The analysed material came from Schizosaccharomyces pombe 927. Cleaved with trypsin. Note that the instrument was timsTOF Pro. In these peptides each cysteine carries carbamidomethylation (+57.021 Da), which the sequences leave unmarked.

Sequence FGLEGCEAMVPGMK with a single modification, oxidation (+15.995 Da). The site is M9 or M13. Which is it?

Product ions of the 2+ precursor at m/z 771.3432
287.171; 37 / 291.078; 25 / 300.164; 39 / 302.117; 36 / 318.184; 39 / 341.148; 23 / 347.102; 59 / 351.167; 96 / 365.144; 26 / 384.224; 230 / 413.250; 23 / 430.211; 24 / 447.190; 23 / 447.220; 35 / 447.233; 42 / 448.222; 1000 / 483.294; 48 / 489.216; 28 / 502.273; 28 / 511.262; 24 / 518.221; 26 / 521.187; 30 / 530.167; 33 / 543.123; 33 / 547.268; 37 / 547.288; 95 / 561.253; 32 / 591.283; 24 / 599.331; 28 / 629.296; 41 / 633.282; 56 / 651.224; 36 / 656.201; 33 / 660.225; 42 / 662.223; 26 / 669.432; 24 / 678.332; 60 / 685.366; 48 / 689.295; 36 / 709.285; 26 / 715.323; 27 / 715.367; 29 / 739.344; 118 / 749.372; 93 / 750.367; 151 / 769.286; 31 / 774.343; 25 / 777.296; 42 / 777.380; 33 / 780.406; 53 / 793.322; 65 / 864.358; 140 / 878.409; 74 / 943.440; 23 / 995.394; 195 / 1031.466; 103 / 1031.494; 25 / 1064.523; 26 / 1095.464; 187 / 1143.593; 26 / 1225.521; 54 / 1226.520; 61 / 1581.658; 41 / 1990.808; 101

FGLEGCEAMVPGM(ox)K, with M13 as the site. When tested against y3 at 351.167, y4 at 448.222 and b9 at 995.394, the placement at M13 holds and the placement at M9 does not.

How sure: 99%
What each peak is: y3 (351.17), y4 (448.22), y5 (547.29), y6 (678.33), y7 (749.37), y8 (878.41), y10 (1095.46), b3 (318.18), b4 (447.22), b7 (793.32), b8 (864.36), b9 (995.39), y3-CH4SO (287.17), y4-CH4SO (384.22), y4-H2O (430.21), y5-CH4SO (483.29), y7-CH4SO (685.37), y10-CH4SO (1031.47), y13-NH3++ (689.30), precursor-CH4SO++ (739.34), int PGM(ox) (302.12), int EGC (347.10)